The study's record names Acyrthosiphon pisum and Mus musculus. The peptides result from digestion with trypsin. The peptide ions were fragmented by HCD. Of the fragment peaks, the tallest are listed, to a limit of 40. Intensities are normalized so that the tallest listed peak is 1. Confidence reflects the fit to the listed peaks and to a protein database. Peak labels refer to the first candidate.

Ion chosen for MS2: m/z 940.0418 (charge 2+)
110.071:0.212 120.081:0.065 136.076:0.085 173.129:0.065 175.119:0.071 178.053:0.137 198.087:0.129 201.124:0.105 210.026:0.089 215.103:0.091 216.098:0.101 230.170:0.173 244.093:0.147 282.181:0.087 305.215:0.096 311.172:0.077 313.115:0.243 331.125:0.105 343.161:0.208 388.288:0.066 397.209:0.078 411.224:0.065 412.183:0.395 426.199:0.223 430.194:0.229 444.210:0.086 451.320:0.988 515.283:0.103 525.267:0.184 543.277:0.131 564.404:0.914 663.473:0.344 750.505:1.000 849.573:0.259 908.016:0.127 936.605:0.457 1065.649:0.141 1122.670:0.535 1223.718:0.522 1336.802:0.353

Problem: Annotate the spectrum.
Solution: 451.32 is y1 +K(+304.21), 564.40 is y2 +I, 663.47 is y3 +V, 750.51 is y4 +S, 849.57 is y5 +V, 936.61 is y6 +S, 1065.65 is y7 +E, 1122.67 is y8 +G, 1223.72 is y9 +T, 1336.80 is y10 +L, 215.10 is b2 +VD, 343.16 is b3 +Q, 430.19 is b4 +S, 543.28 is b5 +I, 412.18 is b4-H2O, 525.27 is b5-H2O, 515.28 is a5, 173.13 is internal-SI-CO, 198.09 is internal-QS-H2O, 201.12 is internal-SI, 216.10 is internal-QS, 244.09 is internal-DQ, 313.12 is internal-DQS-H2O, 331.13 is internal-DQS, 444.21 is internal-DQSI, 305.22 is intact tag

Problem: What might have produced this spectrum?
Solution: VDQSILTGESVSVIK(+304.21) 99%

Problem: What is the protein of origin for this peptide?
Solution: Sarcoplasmic/endoplasmic reticulum calcium ATPase 1 (Atp2a1, Q8R429, Mus musculus), residues 175 to 189 (shared; other genes: 1).

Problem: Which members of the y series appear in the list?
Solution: y1, y2, y3, y4, y5, y6, y7, y8, y9 and y10.